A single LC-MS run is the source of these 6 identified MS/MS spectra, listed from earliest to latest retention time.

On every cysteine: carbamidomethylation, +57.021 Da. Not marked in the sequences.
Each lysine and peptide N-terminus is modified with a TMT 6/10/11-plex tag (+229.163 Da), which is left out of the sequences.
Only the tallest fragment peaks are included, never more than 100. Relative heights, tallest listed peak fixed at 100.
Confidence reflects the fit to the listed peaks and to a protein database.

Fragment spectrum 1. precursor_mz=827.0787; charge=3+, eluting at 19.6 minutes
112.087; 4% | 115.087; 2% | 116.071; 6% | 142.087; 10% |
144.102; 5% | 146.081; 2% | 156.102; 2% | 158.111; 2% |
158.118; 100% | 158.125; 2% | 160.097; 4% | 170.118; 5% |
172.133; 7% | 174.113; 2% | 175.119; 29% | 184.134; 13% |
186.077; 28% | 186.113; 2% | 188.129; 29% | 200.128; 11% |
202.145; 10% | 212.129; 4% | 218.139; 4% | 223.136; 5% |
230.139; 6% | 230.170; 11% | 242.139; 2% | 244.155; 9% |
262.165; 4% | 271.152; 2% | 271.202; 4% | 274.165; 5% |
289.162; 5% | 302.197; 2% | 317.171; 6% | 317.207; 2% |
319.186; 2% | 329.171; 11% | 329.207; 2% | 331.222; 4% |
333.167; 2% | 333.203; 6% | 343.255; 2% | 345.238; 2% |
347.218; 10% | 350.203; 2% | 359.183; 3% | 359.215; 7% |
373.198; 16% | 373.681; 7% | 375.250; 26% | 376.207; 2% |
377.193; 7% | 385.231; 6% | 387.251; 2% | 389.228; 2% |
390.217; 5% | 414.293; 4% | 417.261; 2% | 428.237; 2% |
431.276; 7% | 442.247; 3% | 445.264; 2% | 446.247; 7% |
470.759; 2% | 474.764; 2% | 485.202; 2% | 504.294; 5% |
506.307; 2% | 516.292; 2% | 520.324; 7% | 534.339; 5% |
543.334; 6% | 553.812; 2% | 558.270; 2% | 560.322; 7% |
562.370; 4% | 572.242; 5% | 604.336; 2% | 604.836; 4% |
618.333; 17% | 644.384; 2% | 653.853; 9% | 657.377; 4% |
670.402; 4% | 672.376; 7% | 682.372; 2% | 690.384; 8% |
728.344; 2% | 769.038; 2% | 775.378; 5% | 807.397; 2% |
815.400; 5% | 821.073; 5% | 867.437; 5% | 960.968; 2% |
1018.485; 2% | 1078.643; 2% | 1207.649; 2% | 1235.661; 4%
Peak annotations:
y1 175.119
y2 331.222
y4 445.264
y4^2+ 223.136
y7^2+ 373.681
b1 359.215
b2 446.247
b4^2+ 350.203
b9^2+ 553.812
b10 1235.661
b10^2+ 618.333
b11^2+ 653.853
b16^2+ 867.437
y3-NH3^2+ 186.113
y7-H2O 728.344
b2-H2O 428.237
b4-NH3 682.372
b5-NH3^2+ 390.217
parent-H2O^3+ 821.073
immonium R-NH3 112.087
intact tag 230.170
Peptide matches:
  ESPRPPAAAEAPAGSDGEDGGRR, probability 90%

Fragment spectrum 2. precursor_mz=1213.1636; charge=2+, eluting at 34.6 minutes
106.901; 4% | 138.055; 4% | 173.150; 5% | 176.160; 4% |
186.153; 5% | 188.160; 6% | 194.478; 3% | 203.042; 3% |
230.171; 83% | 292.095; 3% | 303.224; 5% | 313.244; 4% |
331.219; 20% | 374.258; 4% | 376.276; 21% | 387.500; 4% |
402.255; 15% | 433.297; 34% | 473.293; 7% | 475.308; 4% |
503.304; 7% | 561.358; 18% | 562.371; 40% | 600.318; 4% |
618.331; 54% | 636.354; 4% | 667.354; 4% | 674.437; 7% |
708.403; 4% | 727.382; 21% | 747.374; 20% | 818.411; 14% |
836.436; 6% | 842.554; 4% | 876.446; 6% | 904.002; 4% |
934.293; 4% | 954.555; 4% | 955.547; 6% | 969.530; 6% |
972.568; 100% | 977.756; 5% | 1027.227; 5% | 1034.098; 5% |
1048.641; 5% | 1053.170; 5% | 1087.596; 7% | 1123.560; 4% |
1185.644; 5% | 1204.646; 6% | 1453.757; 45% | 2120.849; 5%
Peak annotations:
y1 376.276
y2 433.297
y3 561.358
y4 674.437
y7 972.568
y8 1087.596
b1 331.219
b2 402.255
b3 503.304
b4 618.331
b5 747.374
b6 818.411
b9 1453.757
b9^2+ 727.382
b12^2+ 876.446
y7-H2O 954.555
y7-NH3 955.547
b4-H2O 600.318
a1 303.224
a2 374.258
a3 475.308
parent-NH3^2+ 1204.646
internal-KD 473.293
internal-YKD 636.354
intact tag 230.171
Peptide matches:
  TATDEAYKDPSNLQGK, probability 99%

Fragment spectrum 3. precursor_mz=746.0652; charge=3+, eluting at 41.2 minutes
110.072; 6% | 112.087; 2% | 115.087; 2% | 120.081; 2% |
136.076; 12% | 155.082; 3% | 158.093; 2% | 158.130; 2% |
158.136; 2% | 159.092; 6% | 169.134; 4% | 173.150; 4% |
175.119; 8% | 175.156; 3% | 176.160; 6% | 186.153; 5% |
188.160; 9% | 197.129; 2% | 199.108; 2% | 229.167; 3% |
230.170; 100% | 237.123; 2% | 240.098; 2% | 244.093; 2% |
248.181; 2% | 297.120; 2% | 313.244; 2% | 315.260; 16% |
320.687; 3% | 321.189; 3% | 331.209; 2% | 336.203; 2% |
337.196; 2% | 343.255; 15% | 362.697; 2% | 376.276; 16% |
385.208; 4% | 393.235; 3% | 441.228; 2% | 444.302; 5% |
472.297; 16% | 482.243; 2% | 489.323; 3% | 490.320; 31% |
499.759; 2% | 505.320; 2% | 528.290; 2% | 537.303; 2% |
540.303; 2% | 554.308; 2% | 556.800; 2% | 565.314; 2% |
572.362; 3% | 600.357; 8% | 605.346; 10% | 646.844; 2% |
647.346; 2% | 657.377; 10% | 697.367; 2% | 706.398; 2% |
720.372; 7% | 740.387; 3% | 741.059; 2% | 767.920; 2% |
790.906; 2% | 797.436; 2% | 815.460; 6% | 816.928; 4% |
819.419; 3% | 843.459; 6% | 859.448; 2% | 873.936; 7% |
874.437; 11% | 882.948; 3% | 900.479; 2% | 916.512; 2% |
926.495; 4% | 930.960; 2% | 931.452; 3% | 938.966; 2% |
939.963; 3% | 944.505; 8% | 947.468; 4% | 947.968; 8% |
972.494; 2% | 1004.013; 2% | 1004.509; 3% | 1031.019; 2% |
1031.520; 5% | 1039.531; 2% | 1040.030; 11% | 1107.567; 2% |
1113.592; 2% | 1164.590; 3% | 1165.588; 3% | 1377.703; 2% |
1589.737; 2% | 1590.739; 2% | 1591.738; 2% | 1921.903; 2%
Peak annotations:
y1 376.276
y2 490.320
y3 605.346
y4 720.372
y8^2+ 565.314
y9^2+ 646.844
y10^2+ 697.367
y13^2+ 882.948
y14^2+ 947.468
b1 343.255
b2 472.297
b3 600.357
b4 657.377
b5 843.459
b6 944.505
b7 1107.567
b8 1164.590
b13^2+ 873.936
b14^2+ 930.960
y5-NH3 859.448
y7-NH3^2+ 528.290
y8-NH3^2+ 556.800
y13-NH3^2+ 874.437
b6-H2O 926.495
a1 315.260
a2 444.302
a3 572.362
a5 815.460
a6 916.512
parent-NH3^3+ 740.387
internal-GP 155.082
internal-PV-CO 169.134
internal-PV 197.129
immonium R-NH3 112.087
immonium Y 136.076
immonium W 159.092
intact tag 230.170
y9^2+ M+1 647.346
y14^2+ M+1 947.968
b8 M+1 1165.588
Peptide matches:
  IEQGWTYGPVRDDNK, probability 99%

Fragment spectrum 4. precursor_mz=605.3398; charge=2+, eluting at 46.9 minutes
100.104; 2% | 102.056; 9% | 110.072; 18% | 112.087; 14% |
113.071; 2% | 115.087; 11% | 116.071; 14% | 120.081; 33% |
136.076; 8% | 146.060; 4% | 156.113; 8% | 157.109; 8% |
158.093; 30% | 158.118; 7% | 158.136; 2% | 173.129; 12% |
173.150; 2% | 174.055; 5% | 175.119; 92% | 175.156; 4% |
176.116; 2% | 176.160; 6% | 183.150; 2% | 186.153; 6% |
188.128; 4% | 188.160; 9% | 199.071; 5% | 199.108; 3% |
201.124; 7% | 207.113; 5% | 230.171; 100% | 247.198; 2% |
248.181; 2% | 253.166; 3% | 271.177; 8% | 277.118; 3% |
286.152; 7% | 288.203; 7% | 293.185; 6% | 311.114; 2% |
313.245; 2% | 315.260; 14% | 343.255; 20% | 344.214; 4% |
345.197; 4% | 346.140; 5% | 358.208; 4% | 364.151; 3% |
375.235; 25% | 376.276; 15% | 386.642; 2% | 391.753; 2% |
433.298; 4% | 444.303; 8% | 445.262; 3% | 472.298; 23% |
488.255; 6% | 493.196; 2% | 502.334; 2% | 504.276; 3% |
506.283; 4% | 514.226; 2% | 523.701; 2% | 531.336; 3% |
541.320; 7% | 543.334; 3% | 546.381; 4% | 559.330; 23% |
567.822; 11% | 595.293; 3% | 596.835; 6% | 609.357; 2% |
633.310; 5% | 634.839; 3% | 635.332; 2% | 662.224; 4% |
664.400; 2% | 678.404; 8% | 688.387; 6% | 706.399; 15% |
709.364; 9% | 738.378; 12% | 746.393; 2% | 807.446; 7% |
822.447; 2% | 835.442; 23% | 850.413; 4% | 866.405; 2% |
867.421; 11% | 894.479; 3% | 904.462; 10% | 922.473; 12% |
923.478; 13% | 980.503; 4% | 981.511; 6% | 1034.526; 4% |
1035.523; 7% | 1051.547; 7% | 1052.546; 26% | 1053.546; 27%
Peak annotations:
y1 175.119
y2 288.203
y3 375.235
y4 504.276
y6 738.378
y7 867.421
b1 343.255
b2 472.298
b3 559.330
b4 706.399
b5 835.442
b6 922.473
y1-H2O 157.109
y1-NH3 158.093
y2-NH3 271.177
y3-NH3 358.208
b3-H2O 541.320
b4-H2O 688.387
b6-H2O 904.462
a1 315.260
a2 444.303
a3 531.336
a4 678.404
a5 807.446
a6 894.479
internal-SL-CO 173.129
internal-SL 201.124
internal-FE 277.118
internal-ESF-H2O 346.140
internal-ESF 364.151
internal-ESFE 493.196
immonium E 102.056
immonium R-NH3 112.087
immonium F 120.081
intact tag 230.171
b6 M+1 923.478
Peptide matches:
  LESFESLR, probability 99%

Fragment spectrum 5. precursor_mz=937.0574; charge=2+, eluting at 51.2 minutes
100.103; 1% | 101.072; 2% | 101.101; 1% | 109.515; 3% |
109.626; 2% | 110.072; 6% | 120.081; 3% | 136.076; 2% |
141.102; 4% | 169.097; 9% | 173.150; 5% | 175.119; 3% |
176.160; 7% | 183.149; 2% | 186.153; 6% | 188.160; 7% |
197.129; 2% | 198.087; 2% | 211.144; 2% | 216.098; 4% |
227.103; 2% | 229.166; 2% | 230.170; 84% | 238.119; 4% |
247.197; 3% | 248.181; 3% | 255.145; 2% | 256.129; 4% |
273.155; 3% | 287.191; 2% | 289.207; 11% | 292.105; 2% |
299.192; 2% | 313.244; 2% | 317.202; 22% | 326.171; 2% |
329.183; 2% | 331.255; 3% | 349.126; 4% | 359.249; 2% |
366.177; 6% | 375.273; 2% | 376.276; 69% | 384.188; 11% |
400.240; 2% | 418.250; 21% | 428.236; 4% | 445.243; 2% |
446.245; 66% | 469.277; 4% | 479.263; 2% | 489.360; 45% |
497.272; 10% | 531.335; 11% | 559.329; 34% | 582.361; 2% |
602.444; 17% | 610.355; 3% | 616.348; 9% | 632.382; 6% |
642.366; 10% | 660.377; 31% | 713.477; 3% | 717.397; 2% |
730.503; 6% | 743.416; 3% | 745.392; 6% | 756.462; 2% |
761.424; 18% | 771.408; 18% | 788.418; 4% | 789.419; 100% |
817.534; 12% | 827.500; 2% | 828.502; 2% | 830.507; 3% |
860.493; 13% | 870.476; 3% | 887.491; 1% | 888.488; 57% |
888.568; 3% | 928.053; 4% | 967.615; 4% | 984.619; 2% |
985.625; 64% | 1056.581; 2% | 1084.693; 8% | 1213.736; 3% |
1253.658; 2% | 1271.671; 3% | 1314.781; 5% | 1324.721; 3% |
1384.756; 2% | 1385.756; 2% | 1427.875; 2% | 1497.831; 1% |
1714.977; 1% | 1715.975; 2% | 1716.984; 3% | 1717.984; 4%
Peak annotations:
y1 376.276
y2 489.360
y3 602.444
y4 730.503
y5 817.534
y6 888.568
y7 985.625
y8 1084.693
y9 1213.736
y10 1314.781
y11 1427.875
b1 317.202
b2 446.245
b3 559.329
b4 660.377
b5 789.419
b6 888.488
b8 1056.581
b10 1271.671
b11 1384.756
b12 1497.831
y1-NH3 359.249
y4-NH3 713.477
y7-H2O 967.615
b2-H2O 428.236
b4-H2O 642.366
b5-H2O 771.408
b6-H2O 870.476
b10-H2O 1253.658
a1 289.207
a2 418.250
a3 531.335
a4 632.382
a5 761.424
a6 860.493
parent-H2O^2+ 928.053
internal-PA-CO 141.102
internal-PA 169.097
internal-VP 197.129
internal-SQ-H2O 198.087
internal-SQ 216.098
internal-PAS-H2O 238.119
internal-PAS 256.129
internal-EVP 326.171
internal-SQI 329.183
internal-PASQ 384.188
internal-PASQI 497.272
internal-PASQIL 610.355
immonium Q 101.072
intact tag 230.170
b11 M+1 1385.756
Peptide matches:
  SELTEVPASQILK, probability 99%

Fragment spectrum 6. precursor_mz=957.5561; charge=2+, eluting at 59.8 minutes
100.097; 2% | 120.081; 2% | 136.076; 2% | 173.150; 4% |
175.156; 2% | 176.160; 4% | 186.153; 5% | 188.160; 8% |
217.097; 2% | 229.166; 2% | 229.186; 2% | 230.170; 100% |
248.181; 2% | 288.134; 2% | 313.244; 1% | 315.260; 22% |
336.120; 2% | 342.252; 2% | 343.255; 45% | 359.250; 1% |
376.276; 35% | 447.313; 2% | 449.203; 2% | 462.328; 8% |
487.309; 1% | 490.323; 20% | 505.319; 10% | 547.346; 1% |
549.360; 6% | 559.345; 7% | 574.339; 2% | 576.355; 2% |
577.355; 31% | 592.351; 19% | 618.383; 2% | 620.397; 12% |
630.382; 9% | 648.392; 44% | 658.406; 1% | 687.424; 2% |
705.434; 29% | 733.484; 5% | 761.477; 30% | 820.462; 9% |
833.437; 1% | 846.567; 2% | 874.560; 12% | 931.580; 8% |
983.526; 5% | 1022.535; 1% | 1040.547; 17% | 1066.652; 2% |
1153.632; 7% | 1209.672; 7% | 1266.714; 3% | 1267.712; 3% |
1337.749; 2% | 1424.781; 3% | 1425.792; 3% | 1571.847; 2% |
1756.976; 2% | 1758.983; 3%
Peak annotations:
y1 376.276
y2 505.319
y3 592.351
y4 705.434
y5 820.462
y6 983.526
y7 1040.547
y8 1153.632
y9 1266.714
y10 1337.749
y11 1424.781
y12 1571.847
b1 343.255
b2 490.323
b3 577.355
b4 648.392
b5 761.477
b6 874.560
b7 931.580
b9 1209.672
y1-NH3 359.250
y2-H2O 487.309
y3-H2O 574.339
y4-H2O 687.424
y7-H2O 1022.535
b3-H2O 559.345
b4-H2O 630.382
a1 315.260
a2 462.328
a3 549.360
a4 620.397
a5 733.484
a6 846.567
internal-GYD 336.120
internal-LGYD 449.203
immonium F 120.081
immonium Y 136.076
intact tag 230.170
y9 M+1 1267.712
y11 M+1 1425.792
Peptide matches:
  LFSALLGYDISEK, probability 99%

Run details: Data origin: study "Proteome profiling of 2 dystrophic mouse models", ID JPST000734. Species sampled: Mus musculus. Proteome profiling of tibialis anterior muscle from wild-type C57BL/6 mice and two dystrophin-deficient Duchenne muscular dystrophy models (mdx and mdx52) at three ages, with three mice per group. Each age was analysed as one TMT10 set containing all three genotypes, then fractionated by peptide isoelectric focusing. Sample details: strain: C57BL/6 background; material: tibialis anterior muscle; health: mixed: healthy and Duchenne muscular dystrophy models; time: 16 weeks of age; multiplexed genotypes: wild type, mdx, mdx52 (3 mice each); fraction: IEF fraction 46. Digest: trypsin. Fragmentation by HCD; spectra measured on Q Exactive.